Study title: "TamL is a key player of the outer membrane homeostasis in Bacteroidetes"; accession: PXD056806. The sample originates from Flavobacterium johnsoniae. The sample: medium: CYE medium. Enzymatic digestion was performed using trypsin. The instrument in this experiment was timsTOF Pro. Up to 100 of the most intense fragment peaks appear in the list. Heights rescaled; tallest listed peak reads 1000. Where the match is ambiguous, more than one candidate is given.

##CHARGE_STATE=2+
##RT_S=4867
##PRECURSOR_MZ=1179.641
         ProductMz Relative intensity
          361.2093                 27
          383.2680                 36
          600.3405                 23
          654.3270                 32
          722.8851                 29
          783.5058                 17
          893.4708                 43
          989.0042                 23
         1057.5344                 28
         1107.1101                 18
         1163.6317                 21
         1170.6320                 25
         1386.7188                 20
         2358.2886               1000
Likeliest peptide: GVIITVENFDKMPMPIVLDVK
Confidence in the match: probable, 90%
Mods: none; Calculated mass: 2357.2739 Da; Intensity explained: 88%; Neutral mass: 2357.267 Da
Peak identities:
m/z 2358.2886: parent
m/z 893.4708: b16(2+)
m/z 383.2680: b4
m/z 722.8851: b13(2+)
m/z 361.2093: y3
m/z 1170.6320: parent-H2O(2+)
m/z 783.5058: y7